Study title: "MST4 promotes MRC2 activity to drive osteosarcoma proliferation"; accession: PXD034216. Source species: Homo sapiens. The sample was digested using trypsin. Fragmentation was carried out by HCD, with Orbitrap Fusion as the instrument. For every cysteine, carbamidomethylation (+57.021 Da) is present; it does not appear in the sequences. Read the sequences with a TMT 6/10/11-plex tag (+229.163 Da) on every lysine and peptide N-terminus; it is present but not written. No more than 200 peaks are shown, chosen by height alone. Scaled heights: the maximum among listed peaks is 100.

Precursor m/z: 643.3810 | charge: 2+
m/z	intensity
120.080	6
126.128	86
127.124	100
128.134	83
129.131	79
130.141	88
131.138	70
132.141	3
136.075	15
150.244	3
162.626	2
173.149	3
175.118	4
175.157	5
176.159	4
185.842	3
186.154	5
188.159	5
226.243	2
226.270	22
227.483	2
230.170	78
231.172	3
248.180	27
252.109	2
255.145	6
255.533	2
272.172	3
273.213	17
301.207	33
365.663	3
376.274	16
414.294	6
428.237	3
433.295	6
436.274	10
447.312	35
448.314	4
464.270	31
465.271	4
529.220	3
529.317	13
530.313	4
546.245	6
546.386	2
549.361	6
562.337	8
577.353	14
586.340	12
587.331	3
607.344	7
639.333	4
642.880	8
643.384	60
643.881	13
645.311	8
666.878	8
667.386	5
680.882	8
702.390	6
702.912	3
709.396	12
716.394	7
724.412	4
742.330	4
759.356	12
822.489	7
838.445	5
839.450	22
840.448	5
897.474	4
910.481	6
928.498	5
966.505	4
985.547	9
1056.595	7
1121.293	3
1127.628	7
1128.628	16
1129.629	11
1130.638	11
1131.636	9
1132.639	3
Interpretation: AYIFDAK [0.99]
Modifications: only the fixed ones
Formula: C56[13C]8H98N10[15N]2O15
Intensity explained: 68%
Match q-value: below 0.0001
Protein's organism: Homo sapiens
Peak labels: 120.080 is imm. F, 126.128 is tag reporter, 127.124 is tag reporter, 128.134 is tag reporter, 129.131 is tag reporter, 130.141 is tag reporter, 131.138 is tag reporter, 132.141 is tag reporter isotope, 136.075 is imm. Y, 230.170 is tag ion, 231.172 is tag ion isotope, 273.213 is a1, 301.207 is b1, 376.274 is y1, 436.274 is a2, 447.312 is y2, 448.314 is y2 isotope, 464.270 is b2, 465.271 is b2 isotope, 549.361 is a3, 562.337 is y3, 577.353 is b3, 709.396 is y4, 724.412 is b4, 822.489 is y5, 839.450 is b5, 840.448 is b5 isotope, 910.481 is b6, 985.547 is y6